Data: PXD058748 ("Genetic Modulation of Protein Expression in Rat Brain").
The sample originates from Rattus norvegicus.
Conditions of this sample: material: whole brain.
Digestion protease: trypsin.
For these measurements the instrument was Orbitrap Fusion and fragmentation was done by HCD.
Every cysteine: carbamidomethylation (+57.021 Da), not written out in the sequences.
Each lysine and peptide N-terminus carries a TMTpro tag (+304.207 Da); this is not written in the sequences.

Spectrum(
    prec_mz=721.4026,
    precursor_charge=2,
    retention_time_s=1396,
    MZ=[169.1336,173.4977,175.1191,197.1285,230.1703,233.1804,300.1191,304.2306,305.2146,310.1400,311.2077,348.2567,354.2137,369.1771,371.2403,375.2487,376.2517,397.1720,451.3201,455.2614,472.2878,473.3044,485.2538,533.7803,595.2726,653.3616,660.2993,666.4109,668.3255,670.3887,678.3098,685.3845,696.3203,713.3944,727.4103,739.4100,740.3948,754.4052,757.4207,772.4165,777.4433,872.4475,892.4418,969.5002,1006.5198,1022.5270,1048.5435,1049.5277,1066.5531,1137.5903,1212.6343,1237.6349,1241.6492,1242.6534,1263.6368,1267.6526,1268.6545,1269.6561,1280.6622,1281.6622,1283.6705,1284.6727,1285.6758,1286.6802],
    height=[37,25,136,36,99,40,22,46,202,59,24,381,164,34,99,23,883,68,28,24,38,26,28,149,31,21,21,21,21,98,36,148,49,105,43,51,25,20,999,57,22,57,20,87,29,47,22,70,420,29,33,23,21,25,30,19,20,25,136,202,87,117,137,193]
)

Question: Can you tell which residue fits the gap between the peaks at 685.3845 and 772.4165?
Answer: The difference is 87.0320, which corresponds to serine (S), residue mass 87.0320.

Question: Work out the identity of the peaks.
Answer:
175.12 y1 +R
371.24 y3 +PV
472.29 y4 +T
670.39 y6 +PT
757.42 y7 +S
872.45 y8 +D
969.50 y9 +P
485.25 y9++
1066.55 y10 +P
533.78 y10++
376.25 b1 +A
473.30 b2 +P
685.38 b4 +PD
772.42 b5 +S
354.21 y3-NH3
455.26 y4-NH3
653.36 y6-NH3
739.41 y7-H2O
740.39 y7-NH3
1048.54 y10-H2O
1049.53 y10-NH3
754.41 b5-H2O
348.26 a1
169.13 int. PV-CO
197.13 int. PV
300.12 int. PDS
310.14 int. PPD
397.17 int. PPDS
595.27 int. PPDSPT
305.21 cleaved tag

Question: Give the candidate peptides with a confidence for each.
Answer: APPDSPTTPVR
Conf.: high, 99%

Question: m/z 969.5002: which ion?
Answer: m/z 969.5002 is due to y9, that is, the last 9 residues (PDSPTTPVR), charge 1+.